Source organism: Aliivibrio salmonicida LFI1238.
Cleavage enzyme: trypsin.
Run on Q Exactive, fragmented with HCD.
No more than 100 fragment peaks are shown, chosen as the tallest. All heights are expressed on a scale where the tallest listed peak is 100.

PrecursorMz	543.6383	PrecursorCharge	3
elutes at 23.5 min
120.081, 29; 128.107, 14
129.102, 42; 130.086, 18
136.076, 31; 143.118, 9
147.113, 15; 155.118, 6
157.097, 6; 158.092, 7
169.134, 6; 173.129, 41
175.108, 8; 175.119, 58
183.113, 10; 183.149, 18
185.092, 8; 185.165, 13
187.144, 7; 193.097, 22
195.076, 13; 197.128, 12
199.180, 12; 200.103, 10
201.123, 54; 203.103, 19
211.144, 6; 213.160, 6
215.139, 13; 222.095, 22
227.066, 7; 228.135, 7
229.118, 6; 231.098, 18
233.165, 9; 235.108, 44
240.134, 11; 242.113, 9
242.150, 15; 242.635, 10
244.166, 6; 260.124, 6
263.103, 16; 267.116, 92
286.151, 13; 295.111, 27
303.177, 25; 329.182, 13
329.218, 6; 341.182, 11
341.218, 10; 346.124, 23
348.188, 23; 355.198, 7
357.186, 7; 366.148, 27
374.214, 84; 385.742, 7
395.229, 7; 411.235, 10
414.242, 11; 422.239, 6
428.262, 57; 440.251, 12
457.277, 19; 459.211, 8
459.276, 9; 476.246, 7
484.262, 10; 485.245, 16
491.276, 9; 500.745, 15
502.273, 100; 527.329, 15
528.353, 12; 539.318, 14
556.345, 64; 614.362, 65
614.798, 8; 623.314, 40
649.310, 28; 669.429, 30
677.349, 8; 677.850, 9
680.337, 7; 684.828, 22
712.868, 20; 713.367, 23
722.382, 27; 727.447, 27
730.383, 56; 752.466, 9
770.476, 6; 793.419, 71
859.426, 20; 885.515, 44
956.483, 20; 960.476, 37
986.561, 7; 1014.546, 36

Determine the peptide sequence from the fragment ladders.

For the precursor at m/z 543.6383 in charge state 3+, the neutral mass is 1627.893 Da.

The y series goes from the C-terminus, and its starting value is water plus a proton (19.018):
y1 175.119: +156.101 = R
y2 303.177: +128.058 = Q
y3 374.214: +71.037 = A
y4 502.273: +128.059 = Q
y6 730.383: +228.110 = a gap that could be D + L/I, or E + V, or M + P
y7 859.426: +129.043 = E
y8 960.476: +101.050 = T
Difference between MH+ and the last y ion: 668.42 = residues not identified by this step

b ions in order from the N-terminus, measured from a proton (1.007):
b? 329.218: +328.211 = residues not identified by this step
b? 457.277: +128.059 = Q
b? 556.345: +99.068 = V
b? 669.429: +113.084 = L/I
b? 770.476: +101.047 = T
b? 1014.546: +244.070 = a gap that could be D + E, or M(+15.99) + P

From b 1014.546, y 730.383 and the neutral mass: 115.02 = D
From b 1014.546, y 502.273 and the neutral mass: 113.09 = L/I

Combined: [328.211]QVLTEDLQAQR. These steps give only the mass of each gap. L = Leu or Ile.

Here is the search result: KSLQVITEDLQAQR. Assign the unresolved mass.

KSL accounts for the 328.211 gap (calc. 328.211).
The peptide's calculated mass is 1627.889 Da.

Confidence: 99%
Annotation:
ion	m/z
y4	502.273
y3	374.214
b5	556.345
y1	175.119
y6	730.383
y8	960.476
b9	1014.546
b6	669.429
y2	303.177
int(TED)	346.124
y7	859.426
b4	457.277
y4-NH3	485.245
b5-NH3	539.318
y2-NH3	286.151
int(SLQ)	329.182
a5	528.353
b4-NH3	440.251
int(LQV)	341.218
y4-H2O	484.262
b7-H2O	752.466
int(ITED)	459.211
b7^2	385.742
y3-NH3	357.186
y1-NH3	158.092
b7	770.476
b3	329.218
Further peaks fit a co-eluting peptide: VTGTLSVPVGR (2+, m/z 543.32): b2 201.123, y4 428.262, y5 527.329, y6 614.362, y7 727.447, y9 885.515, y10 986.561